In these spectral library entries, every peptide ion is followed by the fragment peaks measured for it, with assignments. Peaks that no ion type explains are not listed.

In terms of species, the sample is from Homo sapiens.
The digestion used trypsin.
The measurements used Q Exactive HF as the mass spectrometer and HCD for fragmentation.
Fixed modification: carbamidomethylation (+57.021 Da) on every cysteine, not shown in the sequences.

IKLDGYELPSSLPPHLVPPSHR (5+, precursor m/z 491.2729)
102.056	17	immonium E
110.072	68	immonium H
136.076	32	immonium Y
147.077	5	int. SS-CO
157.098	24	int. PS-CO
167.082	7	int. PS-H2O
173.129	14	int. SL-CO
175.072	3	int. SS
175.120	26	y1
183.150	4	int. LP-CO
185.093	15	int. PS
193.098	10	int. GY-CO
195.113	5	int. PP
197.129	5	int. VP
201.124	5	int. SL
211.145	4	int. LP
221.093	4	int. GY
223.156	4	int. HL-CO
229.119	4	int. LD
235.120	9	int. PH
242.187	8	b2
248.636	5	y4^2+
251.151	9	int. HL
254.115	9	int. PSS-H2O
272.125	8	int. PSS
286.139	6	int. LDG
293.113	3	int. YE
297.162	41	y5^2+
312.178	7	y2
332.172	4	int. PPH
336.119	6	int. DGY
350.218	4	int. HLV
357.215	8	int. KLD
381.215	16	int. VPPS
385.209	11	int. LPSS
399.212	11	y3
445.258	12	int. LPPH
449.206	4	int. LDGY
465.164	6	int. DGYE
470.299	4	b4
471.768	11	y8^2+
482.261	11	int. PSSLP
496.264	23	y4
507.618	7	y14^3+
520.295	8	y9^2+
544.328	14	int. PPHLV
559.814	4	y10-H2O^2+
568.822	62	y10^2+
575.308	5	y5-H2O
576.293	10	y5-NH3
579.318	8	int. PSSLPP
593.318	100	y5
668.876	4	y12^2+
690.382	8	b6
692.387	31	y6
712.399	8	y13^2+
801.417	5	b7-H2O
805.470	19	y7
819.427	34	b7
932.513	7	b8
942.525	8	y8
1039.576	12	y9
Estimated probability: 0.99